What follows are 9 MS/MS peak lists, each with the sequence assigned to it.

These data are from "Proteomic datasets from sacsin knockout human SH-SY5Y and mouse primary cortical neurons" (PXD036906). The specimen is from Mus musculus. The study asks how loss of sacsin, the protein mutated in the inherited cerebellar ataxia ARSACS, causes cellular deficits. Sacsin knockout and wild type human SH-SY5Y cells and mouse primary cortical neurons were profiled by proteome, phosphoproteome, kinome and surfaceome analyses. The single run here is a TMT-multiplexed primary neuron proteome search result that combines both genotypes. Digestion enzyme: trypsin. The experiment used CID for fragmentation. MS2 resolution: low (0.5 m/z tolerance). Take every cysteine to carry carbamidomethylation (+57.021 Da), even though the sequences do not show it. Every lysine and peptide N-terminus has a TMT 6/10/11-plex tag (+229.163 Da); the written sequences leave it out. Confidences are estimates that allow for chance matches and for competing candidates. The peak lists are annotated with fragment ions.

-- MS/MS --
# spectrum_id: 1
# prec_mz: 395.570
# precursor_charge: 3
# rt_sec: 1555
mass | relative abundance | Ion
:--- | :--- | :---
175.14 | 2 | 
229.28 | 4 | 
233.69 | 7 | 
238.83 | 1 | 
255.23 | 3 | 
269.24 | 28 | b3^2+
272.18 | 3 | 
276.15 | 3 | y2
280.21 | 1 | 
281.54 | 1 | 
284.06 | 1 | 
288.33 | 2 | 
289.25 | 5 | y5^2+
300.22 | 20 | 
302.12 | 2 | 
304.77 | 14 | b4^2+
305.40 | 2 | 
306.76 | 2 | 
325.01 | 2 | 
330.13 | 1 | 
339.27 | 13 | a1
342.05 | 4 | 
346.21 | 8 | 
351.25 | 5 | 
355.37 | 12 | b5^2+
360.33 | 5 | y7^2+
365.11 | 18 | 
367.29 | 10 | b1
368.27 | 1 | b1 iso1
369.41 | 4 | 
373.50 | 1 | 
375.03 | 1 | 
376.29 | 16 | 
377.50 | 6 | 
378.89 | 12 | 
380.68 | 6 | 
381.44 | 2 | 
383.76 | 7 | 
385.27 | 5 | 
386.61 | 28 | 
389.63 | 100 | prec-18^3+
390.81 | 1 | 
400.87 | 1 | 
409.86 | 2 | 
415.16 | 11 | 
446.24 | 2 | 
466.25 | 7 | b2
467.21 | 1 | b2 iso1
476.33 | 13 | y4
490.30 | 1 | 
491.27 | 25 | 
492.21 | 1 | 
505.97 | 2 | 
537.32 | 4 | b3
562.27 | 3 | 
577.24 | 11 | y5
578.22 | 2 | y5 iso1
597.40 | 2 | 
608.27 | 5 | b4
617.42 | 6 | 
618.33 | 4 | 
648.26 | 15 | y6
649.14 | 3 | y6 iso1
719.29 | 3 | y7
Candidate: HVAATSLTR
Chance of being right: 0.99
Elemental formula: C48[13C]4H90N15[15N]O15
Calculated mass: 1183.6876 Da
Share of listed intensity explained: 51%
Bonds covered: 6 of 8
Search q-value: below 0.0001
Protein: Huntingtin (Htt, P42859)
Residues: 905-913
Taxon: Mus musculus
Measured neutral mass: 1183.688 Da
Order taken from the database: S6-L7, T8-R9

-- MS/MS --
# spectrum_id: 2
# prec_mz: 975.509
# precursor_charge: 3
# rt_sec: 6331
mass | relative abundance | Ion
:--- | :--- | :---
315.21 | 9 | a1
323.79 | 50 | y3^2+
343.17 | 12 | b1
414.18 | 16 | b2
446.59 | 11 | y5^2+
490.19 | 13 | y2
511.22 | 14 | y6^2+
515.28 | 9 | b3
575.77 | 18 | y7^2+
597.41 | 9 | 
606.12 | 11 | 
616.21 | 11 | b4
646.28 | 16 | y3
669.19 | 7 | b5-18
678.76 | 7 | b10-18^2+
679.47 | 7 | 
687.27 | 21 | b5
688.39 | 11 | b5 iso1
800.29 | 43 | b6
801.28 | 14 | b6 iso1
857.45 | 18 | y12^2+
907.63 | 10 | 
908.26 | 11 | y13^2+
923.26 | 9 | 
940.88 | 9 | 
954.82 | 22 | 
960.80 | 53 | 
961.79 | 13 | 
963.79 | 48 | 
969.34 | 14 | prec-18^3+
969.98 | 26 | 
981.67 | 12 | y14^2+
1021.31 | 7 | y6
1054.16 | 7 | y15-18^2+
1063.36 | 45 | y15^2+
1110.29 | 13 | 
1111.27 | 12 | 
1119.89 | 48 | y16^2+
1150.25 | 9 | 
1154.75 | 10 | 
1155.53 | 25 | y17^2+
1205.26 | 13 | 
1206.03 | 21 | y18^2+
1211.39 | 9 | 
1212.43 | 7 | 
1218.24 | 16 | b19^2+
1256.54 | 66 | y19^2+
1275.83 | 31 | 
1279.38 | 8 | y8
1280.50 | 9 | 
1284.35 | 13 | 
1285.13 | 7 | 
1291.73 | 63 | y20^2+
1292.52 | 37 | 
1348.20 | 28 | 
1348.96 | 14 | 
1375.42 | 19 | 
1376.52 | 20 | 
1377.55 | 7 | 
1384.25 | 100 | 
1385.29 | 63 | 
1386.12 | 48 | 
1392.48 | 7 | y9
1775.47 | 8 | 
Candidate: LATTALYFTYSALEEEMDRNK
Chance of being right: 0.99
Elemental formula: C125[13C]8H208N28[15N]2O41S
Calculated mass: 2923.5043 Da
Share of listed intensity explained: 48%
Bonds covered: 16 of 20
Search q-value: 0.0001
Protein: Heme oxygenase 2 (Hmox2, O70252)
Residues: 68-88
Taxon: Mus musculus
Measured neutral mass: 2923.505 Da
Order taken from the database: Y10-A12, M17-D18, N20-K21

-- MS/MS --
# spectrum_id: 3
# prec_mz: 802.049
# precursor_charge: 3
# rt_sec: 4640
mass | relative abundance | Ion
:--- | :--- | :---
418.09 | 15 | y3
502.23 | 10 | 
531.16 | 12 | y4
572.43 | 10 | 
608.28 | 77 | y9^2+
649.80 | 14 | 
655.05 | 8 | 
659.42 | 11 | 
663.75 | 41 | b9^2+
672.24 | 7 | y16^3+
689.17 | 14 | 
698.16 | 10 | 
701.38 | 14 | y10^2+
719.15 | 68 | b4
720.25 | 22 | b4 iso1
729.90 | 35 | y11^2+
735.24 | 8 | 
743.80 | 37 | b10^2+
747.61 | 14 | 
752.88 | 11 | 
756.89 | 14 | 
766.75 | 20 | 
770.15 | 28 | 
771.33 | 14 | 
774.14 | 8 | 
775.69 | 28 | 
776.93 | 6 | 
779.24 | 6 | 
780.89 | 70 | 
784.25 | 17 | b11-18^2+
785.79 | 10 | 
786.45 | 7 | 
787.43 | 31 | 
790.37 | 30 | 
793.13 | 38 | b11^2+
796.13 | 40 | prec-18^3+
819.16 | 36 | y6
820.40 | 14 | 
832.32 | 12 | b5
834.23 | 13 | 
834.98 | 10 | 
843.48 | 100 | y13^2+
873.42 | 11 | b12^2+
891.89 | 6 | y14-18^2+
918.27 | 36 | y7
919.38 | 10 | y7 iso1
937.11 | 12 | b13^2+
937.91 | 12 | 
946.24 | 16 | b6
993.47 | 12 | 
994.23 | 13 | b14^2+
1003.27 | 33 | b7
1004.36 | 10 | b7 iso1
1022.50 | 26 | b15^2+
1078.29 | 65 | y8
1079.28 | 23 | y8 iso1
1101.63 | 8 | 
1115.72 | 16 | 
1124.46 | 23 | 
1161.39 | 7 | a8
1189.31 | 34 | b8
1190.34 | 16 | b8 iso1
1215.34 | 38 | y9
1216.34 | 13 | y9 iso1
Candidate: CTLDLNGWHCVCQLGWR
Chance of being right: 0.99
Elemental formula: C101[13C]4H159N30[15N]O28S3
Calculated mass: 2403.1238 Da
Share of listed intensity explained: 66%
Bonds covered: 13 of 16
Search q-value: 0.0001
Protein: Teneurin-4 (Tenm4, Q3UHK6)
Residues: 812-828
Taxon: Mus musculus
Measured neutral mass: 2403.125 Da
Order taken from the database: T2-D4, W16-R17

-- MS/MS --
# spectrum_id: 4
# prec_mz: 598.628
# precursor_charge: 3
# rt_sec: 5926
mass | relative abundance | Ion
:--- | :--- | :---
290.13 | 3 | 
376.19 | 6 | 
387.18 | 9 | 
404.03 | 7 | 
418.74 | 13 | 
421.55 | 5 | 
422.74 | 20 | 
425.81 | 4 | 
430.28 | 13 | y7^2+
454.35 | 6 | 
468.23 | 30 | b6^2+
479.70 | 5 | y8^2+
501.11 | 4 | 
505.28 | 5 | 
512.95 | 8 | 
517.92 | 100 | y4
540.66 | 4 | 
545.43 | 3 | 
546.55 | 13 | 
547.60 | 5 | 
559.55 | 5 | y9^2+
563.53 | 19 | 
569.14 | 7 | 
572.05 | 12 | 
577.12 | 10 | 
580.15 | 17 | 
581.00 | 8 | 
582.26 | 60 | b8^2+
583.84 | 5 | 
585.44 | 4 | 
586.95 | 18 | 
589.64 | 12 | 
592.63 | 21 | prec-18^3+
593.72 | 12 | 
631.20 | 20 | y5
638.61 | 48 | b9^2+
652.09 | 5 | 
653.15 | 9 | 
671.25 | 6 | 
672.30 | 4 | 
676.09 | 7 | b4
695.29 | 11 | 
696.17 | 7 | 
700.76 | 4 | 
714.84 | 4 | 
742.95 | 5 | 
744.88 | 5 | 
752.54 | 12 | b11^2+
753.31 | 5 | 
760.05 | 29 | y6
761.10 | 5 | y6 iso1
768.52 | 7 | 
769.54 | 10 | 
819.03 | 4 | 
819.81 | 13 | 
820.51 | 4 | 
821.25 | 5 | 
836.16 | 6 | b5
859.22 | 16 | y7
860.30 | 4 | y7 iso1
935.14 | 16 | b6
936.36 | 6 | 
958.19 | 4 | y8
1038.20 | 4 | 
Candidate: SDPFCVVELNNDR
Chance of being right: 0.99
Elemental formula: C73[13C]4H121N20[15N]O26S
Calculated mass: 1792.8617 Da
Share of listed intensity explained: 53%
Bonds covered: 7 of 12
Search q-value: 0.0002
Protein: Multiple C2 and transmembrane domain-containing protein 1 (Mctp1, E9PV86)
Residues: 599-611
Taxon: Mus musculus
Measured neutral mass: 1792.862 Da
Order taken from the database: S1-F4, D12-R13

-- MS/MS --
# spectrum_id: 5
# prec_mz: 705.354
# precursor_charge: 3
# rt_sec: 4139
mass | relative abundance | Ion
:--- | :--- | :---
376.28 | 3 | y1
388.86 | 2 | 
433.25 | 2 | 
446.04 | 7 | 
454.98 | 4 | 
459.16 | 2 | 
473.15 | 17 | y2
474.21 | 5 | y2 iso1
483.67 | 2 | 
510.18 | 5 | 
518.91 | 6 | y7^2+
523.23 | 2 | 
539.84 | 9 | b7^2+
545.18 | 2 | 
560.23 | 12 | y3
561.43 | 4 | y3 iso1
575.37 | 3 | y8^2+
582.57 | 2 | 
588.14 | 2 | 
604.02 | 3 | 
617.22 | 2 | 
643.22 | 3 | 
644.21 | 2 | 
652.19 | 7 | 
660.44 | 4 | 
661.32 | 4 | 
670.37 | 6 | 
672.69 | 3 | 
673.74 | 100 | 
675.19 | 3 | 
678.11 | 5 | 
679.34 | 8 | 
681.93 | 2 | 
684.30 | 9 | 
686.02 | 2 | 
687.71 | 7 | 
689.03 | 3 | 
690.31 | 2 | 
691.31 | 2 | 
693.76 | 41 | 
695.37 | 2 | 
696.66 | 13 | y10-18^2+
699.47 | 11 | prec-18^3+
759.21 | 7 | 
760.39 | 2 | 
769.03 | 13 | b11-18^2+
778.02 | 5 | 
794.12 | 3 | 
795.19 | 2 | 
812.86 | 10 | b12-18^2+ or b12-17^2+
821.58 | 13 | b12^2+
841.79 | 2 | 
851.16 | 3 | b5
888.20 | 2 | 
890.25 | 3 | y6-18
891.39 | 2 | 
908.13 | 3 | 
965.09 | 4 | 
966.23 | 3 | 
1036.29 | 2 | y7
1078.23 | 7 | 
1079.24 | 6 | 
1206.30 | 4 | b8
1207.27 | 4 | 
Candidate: EEESFNIQNSM[+15.9949]SPK
Chance of being right: 0.99
Elemental formula: C84[13C]8H146N20[15N]2O32S
Calculated mass: 2113.0403 Da
Share of listed intensity explained: 30%
Bonds covered: 7 of 13
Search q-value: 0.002
Protein: Chondroitin sulfate proteoglycan 5 (Cspg5, Q71M36)
Residues: 532-545
Taxon: Mus musculus
Measured neutral mass: 2113.040 Da
Order taken from the database: E1-F5, N9-M11

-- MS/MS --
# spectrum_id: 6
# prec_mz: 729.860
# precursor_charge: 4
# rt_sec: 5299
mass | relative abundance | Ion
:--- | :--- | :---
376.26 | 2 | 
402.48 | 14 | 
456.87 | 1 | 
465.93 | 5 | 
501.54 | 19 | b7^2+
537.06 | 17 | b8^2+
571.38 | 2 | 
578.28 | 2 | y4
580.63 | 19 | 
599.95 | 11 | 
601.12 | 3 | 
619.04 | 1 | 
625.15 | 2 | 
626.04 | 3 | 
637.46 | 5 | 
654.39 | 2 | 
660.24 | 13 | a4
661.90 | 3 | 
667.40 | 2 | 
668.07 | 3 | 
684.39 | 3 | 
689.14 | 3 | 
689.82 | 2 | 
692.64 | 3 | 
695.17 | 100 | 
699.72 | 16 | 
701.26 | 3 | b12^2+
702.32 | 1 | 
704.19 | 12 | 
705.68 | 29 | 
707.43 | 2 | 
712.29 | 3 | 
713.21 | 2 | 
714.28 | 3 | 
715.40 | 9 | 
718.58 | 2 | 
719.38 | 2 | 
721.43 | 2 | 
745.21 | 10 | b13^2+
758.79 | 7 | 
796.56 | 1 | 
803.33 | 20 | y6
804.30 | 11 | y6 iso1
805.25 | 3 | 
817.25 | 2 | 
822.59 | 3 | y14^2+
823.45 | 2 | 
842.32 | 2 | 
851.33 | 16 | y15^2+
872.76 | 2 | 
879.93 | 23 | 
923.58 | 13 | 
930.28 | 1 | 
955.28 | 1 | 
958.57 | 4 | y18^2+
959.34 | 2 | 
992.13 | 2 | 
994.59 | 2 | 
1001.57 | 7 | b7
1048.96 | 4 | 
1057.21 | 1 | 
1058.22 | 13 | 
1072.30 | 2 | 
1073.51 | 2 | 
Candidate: EAEEELAASGGQSPTGEQIPQFQQR
Chance of being right: 0.90
Elemental formula: C120[13C]4H195N34[15N]O46
Calculated mass: 2915.4100 Da
Share of listed intensity explained: 26%
Bonds covered: 8 of 24
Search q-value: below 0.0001
Protein: Microtubule-actin cross-linking factor 1, isoforms 6/7 (Macf1, Q69ZZ9)
Residues: 1502-1526
Taxon: Mus musculus
Measured neutral mass: 2915.411 Da
Order taken from the database: E1-A7, S9-G10, P14-I19, P20-Q21, F22-R25

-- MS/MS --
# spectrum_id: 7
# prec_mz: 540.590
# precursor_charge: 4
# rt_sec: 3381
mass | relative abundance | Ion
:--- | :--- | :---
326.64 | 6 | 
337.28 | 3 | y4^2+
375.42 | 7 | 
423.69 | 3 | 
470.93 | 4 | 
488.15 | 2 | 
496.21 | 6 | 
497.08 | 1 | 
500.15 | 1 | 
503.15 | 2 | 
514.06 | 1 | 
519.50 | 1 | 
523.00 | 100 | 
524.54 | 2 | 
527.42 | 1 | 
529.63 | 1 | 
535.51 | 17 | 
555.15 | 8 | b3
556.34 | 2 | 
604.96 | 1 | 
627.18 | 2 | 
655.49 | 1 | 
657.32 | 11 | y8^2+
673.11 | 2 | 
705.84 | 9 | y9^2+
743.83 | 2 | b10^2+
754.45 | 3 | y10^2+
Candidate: VLLPPPPADKPAEK
Chance of being right: 0.90
Elemental formula: C93[13C]12H174N19[15N]3O25
Calculated mass: 2158.3334 Da
Share of listed intensity explained: 18%
Bonds covered: 5 of 13
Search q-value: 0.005
Protein: PDZ domain-containing protein 8 (Pdzd8, B9EJ80)
Residues: 614-627
Taxon: Mus musculus
Measured neutral mass: 2158.331 Da
Order taken from the database: V1-L3, P7-K10, P11-K14

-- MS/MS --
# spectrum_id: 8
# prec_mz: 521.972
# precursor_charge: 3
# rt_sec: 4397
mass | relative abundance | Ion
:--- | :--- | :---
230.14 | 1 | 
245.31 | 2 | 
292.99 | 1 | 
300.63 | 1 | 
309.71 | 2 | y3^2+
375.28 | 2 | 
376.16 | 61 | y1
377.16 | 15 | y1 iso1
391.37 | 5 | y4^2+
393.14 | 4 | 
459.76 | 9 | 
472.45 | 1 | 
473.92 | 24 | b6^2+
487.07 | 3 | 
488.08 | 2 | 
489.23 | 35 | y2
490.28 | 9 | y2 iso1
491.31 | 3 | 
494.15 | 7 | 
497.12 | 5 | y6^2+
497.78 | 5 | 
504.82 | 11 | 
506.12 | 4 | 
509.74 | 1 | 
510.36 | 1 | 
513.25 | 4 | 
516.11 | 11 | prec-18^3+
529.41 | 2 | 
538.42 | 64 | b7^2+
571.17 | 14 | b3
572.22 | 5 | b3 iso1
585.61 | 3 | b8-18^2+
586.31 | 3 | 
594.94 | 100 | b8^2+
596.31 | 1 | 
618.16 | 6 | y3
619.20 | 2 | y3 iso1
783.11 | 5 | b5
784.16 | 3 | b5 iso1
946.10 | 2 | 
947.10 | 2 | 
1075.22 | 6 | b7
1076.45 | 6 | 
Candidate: DILPDYELK
Chance of being right: 0.98
Elemental formula: C67[13C]8H120N12[15N]2O21
Calculated mass: 1562.8962 Da
Share of listed intensity explained: 83%
Bonds covered: 5 of 8
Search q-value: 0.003
Protein: Gamma-aminobutyric acid type B receptor subunit 1 (Gabbr1, Q9WV18)
Residues: 203-211
Taxon: Mus musculus
Measured neutral mass: 1562.894 Da
Order taken from the database: D1-L3, P4-D5

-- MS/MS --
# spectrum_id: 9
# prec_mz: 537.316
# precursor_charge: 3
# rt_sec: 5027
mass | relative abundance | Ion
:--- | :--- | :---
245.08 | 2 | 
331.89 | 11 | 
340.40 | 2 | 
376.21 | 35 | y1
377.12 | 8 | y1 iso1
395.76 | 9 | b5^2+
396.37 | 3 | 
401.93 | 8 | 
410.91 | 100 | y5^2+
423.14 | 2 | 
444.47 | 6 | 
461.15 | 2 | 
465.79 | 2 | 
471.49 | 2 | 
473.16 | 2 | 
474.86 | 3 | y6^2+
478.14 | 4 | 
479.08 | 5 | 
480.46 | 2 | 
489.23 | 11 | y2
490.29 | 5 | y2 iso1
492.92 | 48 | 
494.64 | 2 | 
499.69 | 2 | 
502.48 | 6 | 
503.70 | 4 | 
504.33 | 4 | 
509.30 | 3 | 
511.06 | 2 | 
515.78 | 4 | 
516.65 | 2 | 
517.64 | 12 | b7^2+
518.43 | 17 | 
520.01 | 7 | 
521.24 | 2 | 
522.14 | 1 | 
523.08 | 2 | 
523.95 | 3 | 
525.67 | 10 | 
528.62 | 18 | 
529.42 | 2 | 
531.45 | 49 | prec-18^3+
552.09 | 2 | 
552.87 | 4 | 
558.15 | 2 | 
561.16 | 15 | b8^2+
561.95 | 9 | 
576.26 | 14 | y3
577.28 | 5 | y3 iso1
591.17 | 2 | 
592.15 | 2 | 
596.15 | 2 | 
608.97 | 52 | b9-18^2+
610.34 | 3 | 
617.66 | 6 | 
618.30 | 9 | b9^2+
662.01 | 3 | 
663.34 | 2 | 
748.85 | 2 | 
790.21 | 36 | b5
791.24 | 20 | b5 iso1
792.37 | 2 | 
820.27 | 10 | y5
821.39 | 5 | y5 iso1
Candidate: VDFAQPFSLK
Chance of being right: 0.99
Elemental formula: C71[13C]8H122N14[15N]2O19
Calculated mass: 1608.9281 Da
Share of listed intensity explained: 63%
Bonds covered: 5 of 9
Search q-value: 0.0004
Protein: Glycerol-3-phosphate acyltransferase 1, mitochondrial (Gpam, Q61586)
Residues: 398-407
Taxon: Mus musculus
Measured neutral mass: 1608.926 Da
Order taken from the database: V1-A4, P6-F7